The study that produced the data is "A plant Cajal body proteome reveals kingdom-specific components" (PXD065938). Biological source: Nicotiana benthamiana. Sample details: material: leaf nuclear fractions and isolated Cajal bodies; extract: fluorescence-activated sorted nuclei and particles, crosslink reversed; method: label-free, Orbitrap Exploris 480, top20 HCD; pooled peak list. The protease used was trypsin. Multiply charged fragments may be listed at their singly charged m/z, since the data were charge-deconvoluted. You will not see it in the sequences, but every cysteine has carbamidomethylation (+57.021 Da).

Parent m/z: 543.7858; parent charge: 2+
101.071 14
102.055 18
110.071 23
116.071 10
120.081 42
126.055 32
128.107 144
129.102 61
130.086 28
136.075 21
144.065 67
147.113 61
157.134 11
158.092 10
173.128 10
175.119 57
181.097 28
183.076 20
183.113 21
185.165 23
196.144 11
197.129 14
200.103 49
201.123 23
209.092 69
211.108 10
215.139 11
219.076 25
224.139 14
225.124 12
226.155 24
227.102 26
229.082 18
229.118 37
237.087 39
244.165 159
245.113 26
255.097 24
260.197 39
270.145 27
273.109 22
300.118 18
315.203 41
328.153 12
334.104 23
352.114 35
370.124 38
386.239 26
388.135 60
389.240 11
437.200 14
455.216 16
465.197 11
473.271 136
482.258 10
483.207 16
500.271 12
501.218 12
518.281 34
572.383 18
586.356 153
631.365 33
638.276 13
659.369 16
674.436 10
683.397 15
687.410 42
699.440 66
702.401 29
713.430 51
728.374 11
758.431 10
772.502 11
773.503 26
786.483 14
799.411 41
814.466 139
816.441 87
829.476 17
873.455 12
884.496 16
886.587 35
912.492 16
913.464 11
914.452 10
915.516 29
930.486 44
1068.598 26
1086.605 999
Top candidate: (+42.01)-ETDLLSAAPK (85%)
Precursor error: -3.1 ppm; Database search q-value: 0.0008; Measured neutral mass: 1085.557 Da; Order taken from the database: none
Assigned peaks:
102.055  immonium E
129.102  y1-H2O
130.086  y1-NH3
144.065  a1
147.113  y1
226.155  y2-H2O
244.165  y2
245.113  a2
255.097  b2-H2O
273.109  b2
315.203  y3
370.124  b3-H2O
386.239  y4
388.135  b3
473.271  y5
483.207  b4-H2O
501.218  b4
586.356  y6
699.440  y7
814.466  y8
915.516  y9